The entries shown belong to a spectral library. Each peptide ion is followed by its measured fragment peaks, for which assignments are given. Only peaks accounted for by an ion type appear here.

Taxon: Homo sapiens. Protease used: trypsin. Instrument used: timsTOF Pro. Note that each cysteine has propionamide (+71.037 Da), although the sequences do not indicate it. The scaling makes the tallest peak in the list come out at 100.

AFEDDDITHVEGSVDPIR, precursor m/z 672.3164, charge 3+
[385.26, 39] "y3",
[500.29, 7] "y4",
[554.80, 7] "y10++",
[555.30, 8] "y10++ M+1",
[605.31, 21] "y11++",
[648.64, 7] "y17+++",
[661.86, 12] "y12++",
[719.37, 13] "y13++",
[743.41, 26] "y7",
[776.88, 23] "y14++",
[834.40, 72] "y15++",
[872.45, 36] "y8",
[889.91, 33] "y16-H2O++",
[898.92, 100] "y16++",
[971.52, 11] "y9",
[972.47, 6] "y17++",
[1108.57, 9] "y10"
Estimated confidence: confident, 99%

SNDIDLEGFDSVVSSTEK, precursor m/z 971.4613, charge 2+
[317.11, 62] "b3",
[430.20, 47] "b4",
[464.24, 31] "y4",
[528.20, 47] "b5-NH3",
[545.22, 55] "b5",
[551.27, 68] "y5",
[630.31, 37] "a6",
[650.34, 88] "y6",
[658.31, 47] "b6",
[787.35, 42] "b7",
[836.44, 50] "y8",
[844.37, 29] "b8",
[951.47, 27] "y9",
[962.45, 25] "precursor-H2O++",
[991.44, 24] "b9",
[1098.54, 20] "y10",
[1155.56, 100] "y11",
[1397.69, 22] "y13",
[1512.70, 41] "y14"
Estimated confidence: confident, 99%

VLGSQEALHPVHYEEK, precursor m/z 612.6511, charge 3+
[276.16, 11] "y2",
[329.15, 13] "internal QEA",
[519.76, 12] "y8++",
[568.27, 17] "y4",
[676.34, 52] "y11++",
[705.32, 38] "y5",
[731.86, 13] "y12-NH3++",
[812.40, 82] "y14++",
[868.94, 18] "y15++",
[901.45, 100] "y7",
[1038.50, 34] "y8"
Estimated confidence: confident, 99%